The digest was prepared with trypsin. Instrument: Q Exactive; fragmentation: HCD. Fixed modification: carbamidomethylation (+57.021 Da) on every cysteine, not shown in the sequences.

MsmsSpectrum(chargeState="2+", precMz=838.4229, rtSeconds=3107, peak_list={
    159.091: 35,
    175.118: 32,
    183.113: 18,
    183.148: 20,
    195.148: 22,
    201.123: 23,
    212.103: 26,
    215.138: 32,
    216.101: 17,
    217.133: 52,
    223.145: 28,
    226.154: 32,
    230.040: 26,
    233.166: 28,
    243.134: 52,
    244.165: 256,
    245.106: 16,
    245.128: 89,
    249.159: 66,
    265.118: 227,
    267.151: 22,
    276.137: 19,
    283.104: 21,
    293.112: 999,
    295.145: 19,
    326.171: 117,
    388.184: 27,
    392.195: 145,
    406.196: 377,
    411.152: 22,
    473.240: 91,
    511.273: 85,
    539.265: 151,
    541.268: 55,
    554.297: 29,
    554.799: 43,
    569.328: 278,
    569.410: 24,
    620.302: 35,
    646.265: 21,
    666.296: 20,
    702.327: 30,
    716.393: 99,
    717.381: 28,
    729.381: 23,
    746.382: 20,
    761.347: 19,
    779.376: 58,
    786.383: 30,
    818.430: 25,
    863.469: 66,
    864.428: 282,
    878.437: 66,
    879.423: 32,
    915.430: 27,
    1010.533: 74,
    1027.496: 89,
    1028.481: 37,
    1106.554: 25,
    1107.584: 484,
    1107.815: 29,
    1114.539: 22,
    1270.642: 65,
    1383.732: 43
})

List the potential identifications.
YELYPFFFPLDPK (very strong)

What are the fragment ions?
215.138  int. EL-CO
217.133  int. PF-CO
226.154  y2-H2O
243.134  int. EL
244.165  y2
245.128  int. PF
265.118  a2
267.151  int. FF-CO
293.112  b2
295.145  int. FF
326.171  int. PLD
388.184  b3-H2O
392.195  int. PFF
406.196  b3
473.240  int. FPLD
539.265  int. PFFF
554.297  y9 2+
569.328  y5
716.393  y6
863.469  y7
1010.533  y8
1107.584  y9
1270.642  y10
1383.732  y11

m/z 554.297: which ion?
It is y9 2+ at m/z 554.297: the last 9 residues (PFFFPLDPK), charge 2+.

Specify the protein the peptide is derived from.
Cysteine-rich repeat secretory protein 55 (LOC104220447, A0A1U7VNZ3, Nicotiana sylvestris), residues 231 to 243; the same sequence is also encoded elsewhere (other genes: 2).

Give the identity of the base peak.
The m/z 293.112 peak is b2, meaning the first 2 residues (YE), charge 1+.